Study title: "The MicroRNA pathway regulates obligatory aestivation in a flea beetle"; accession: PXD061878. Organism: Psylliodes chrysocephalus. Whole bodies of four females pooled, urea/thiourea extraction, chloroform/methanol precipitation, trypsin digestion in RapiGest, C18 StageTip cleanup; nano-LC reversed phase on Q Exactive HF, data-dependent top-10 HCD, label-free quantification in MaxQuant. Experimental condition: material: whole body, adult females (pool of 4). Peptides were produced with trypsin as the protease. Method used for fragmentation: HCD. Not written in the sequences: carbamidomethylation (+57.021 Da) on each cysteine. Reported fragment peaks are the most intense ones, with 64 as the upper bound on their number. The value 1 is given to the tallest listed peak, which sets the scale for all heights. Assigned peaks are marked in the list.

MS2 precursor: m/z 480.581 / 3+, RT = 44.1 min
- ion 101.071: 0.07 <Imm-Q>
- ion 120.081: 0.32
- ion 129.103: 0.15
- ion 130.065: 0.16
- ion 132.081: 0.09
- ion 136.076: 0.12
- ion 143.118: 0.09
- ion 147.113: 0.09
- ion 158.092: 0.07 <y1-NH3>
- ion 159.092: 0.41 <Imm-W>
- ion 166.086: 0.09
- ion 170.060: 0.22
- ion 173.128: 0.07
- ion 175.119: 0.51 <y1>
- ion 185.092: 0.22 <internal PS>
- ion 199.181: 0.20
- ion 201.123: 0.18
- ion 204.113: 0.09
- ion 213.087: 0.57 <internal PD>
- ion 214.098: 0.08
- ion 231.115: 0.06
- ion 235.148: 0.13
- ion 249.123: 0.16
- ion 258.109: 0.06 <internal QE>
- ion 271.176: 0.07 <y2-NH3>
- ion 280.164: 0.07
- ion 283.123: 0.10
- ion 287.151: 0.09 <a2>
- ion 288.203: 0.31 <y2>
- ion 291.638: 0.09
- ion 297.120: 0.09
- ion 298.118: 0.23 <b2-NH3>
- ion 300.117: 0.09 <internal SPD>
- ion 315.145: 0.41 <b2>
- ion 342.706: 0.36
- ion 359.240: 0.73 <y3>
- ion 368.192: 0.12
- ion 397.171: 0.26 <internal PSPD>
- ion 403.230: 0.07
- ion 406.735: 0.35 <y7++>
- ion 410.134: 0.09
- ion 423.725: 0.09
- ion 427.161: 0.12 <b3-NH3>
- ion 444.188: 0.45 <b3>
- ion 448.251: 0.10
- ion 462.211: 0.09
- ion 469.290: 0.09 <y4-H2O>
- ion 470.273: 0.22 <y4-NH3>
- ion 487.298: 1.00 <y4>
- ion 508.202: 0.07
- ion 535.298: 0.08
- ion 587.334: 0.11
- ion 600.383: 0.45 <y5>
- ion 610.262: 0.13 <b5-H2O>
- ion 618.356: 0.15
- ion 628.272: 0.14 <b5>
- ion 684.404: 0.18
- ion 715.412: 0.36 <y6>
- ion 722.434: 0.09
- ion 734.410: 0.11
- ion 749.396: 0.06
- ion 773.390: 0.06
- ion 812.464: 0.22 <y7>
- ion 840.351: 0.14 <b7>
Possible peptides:
- WQEPSPDIQALR (prob. 0.99)
Chemical formula: C64H98N18O20; Theoretical neutral mass: 1438.7205 Da; Explained intensity: 63%; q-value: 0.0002; Precursor neutral mass: 1438.721 Da; Residues whose order the peaks leave open: W1-Q2, P4-S5